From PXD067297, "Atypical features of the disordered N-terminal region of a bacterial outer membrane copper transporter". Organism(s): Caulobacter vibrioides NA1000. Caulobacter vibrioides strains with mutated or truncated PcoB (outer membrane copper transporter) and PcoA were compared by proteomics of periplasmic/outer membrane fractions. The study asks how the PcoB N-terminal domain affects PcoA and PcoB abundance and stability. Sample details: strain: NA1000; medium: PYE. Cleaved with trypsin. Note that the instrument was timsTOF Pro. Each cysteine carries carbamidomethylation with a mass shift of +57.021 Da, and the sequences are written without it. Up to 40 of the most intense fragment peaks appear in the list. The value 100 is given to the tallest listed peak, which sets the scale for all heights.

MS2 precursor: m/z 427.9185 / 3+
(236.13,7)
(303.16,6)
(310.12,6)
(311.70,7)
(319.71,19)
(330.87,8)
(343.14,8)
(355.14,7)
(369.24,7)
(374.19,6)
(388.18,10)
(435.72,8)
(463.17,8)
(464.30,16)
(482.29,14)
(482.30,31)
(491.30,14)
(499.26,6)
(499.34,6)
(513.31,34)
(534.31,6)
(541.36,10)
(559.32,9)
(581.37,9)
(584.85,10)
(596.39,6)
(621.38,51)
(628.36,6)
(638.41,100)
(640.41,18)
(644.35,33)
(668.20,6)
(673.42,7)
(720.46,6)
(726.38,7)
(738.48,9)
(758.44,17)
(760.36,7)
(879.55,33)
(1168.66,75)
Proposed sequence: LGMTAAVPPLRR
Confidence: high, 90%
Mass error: -3.9 ppm
Bond coverage: 5 of 11
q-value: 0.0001
Protein: Multicopper oxidase PcoA (CCNA_01015, A0A0H3C598)
Order not fixed by the main ion series: G2-T4, P9-R12
Peak labels: 319.71 (y5(2+)), 369.24 (y6(2+)), 464.30 (int(PPLR)), 482.29 (y9-NH3(2+)), 541.36 (y4), 621.38 (y5-NH3), 638.41 (y5), 720.46 (y6-NH3), 879.55 (y8), 1168.66 (y11)